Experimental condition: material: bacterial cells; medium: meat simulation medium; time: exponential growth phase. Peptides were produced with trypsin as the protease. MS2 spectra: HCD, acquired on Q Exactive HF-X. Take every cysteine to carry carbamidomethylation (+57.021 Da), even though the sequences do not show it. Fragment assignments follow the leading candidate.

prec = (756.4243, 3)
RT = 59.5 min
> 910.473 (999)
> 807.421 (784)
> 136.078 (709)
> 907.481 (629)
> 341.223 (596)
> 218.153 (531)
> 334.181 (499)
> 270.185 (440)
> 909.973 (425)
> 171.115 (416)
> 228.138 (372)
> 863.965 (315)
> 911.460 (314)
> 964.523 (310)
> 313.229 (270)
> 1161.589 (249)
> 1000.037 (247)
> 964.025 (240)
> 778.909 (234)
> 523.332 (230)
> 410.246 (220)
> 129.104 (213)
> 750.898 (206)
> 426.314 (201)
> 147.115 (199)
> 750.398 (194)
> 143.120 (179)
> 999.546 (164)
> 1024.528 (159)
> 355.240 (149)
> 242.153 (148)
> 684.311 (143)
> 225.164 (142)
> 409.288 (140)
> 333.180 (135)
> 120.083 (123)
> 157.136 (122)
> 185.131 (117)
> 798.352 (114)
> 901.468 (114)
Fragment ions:
y1 +K	147.115
y2 +A	218.153
y3 +D	333.180
y6 +GMY	684.311
y7 +N	798.352
y9 +LL	1024.528
y10 +H	1161.589
y14^2	750.398
y15^2 +G	778.909
y16^2 +G	807.421
y17^2 +I	863.965
y18^2 +S	907.481
y19^2 +L	964.025
y20^2 +A	999.546
b2 +IG	171.115
b3 +V	270.185
b4 +A	341.223
y1-H2O	129.104
b6-H2O	523.332
a2	143.120
a4	313.229
AL-CO internal	157.136
AL internal	185.131
LN internal	228.138
GAI internal	242.153
immonium Y	136.078
y14^2+i	750.898
y19^2+i	964.523
What it could be:
1. IGVALSIGGPGAIHLLNGMYDAK (prob. 99%)
PTMs: none; Formula: C102H167N27O29S; Bond coverage: 15 of 22; Measured neutral mass: 2266.251 Da; Stretches of unproven order: I1-G2, P10-I13, G18-Y20